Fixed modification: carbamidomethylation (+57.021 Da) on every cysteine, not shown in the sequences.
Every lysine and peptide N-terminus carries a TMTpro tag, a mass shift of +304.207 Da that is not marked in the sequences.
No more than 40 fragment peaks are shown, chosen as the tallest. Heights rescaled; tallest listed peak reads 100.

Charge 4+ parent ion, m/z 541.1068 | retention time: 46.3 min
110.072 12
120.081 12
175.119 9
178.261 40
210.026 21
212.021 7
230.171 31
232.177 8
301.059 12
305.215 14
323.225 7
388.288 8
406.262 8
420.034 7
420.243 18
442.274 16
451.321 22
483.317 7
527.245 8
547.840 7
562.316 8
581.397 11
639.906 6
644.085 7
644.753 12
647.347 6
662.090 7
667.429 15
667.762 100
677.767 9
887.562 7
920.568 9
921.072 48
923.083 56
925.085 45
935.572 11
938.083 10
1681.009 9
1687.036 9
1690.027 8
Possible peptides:
* DIKEIAKK 90%
Monoisotopic mass: 2160.3988 Da | Error: -0.3 ppm | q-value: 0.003 | Organism: Mus musculus
Peaks accounted for: {"cleaved tag": 305.215, "b_1": 420.243, "y_1": 451.321, "b_3²⁺": 483.317, "b_4²⁺": 547.840, "y_7³⁺": 581.397, "b_6²⁺": 639.906}

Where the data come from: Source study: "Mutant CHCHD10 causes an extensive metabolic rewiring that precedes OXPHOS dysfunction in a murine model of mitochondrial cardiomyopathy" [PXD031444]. Origin (species): Mus musculus. Sample conditions: material: heart. Peptides were generated by digestion with trypsin. Fragmentation: HCD; instrument: Orbitrap Fusion Lumos.